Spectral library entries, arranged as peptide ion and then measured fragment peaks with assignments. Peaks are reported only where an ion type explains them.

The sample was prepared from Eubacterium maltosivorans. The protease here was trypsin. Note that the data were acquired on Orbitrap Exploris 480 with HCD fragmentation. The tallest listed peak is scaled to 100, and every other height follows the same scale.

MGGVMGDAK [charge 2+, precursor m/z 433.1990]
104.053 (90%) (M immonium)
129.102 (17%) (y(1)-H2O)
147.113 (7%) (y(1))
161.075 (7%) (a(2))
189.069 (17%) (b(2))
214.119 (7%) (GGV internal)
218.150 (23%) (y(2))
246.091 (16%) (b(3))
304.095 (5%) (MGD internal)
317.164 (12%) (a(4))
333.177 (6%) (y(3))
345.158 (6%) (b(4))
375.131 (3%) (MGDA internal)
390.197 (16%) (y(4))
521.238 (33%) (y(5))
620.306 (7%) (y(6))
677.326 (28%) (y(7))
734.348 (100%) (y(8))
Reliability: very strong, 99%